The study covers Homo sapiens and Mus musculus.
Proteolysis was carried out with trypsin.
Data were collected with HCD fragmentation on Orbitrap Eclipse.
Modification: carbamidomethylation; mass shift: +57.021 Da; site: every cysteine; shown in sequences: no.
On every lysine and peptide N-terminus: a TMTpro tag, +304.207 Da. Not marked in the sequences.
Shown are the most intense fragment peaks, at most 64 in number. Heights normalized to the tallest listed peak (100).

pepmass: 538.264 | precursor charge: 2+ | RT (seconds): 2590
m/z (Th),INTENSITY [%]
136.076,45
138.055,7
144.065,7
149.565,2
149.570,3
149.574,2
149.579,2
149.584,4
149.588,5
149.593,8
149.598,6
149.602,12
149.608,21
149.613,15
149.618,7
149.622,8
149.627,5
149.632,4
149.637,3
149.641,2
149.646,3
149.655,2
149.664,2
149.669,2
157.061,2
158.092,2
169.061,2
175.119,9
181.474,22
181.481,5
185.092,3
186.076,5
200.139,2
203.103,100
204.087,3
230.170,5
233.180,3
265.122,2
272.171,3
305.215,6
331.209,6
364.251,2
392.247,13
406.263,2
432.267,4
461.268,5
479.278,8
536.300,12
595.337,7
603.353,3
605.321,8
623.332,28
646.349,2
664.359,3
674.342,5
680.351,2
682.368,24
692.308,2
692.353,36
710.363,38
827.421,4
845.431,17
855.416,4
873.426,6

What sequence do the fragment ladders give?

The precursor m/z of 538.264 at charge 2+ translates to a neutral mass of 1074.513 Da.

In the b series, reading runs from the N-terminus and begins at a proton (1.007):
b1 392.247: +391.240 = S with the terminal +304.21
b2 479.278: +87.031 = S
b3 536.300: +57.022 = G
b4 623.332: +87.032 = S
b5 710.363: +87.031 = S
b6 873.426: +163.063 = Y
From the last b ion to the whole peptide (MH+ - H2O): 184.08 = possibly P + S

Partial sequence: SSGSSY<gap 184.08>.

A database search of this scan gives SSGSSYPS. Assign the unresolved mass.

The gap of 184.08 is PS, calculated 184.085.
Total: 1074.515 Da calculated, 1074.513 Da from the precursor.

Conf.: 99%
Peak annotations: Imm-Y at 136.076, y2-H2O at 185.092, y2 at 203.103, tag ion at 305.215, a1 at 364.251, b1 at 392.247, b2-H2O at 461.268, b2 at 479.278, b3 at 536.300, a4 at 595.337, b4-H2O at 605.321, b4 at 623.332, a5 at 682.368, b5-H2O at 692.353, b5 at 710.363, a6 at 845.431, b6-H2O at 855.416, b6 at 873.426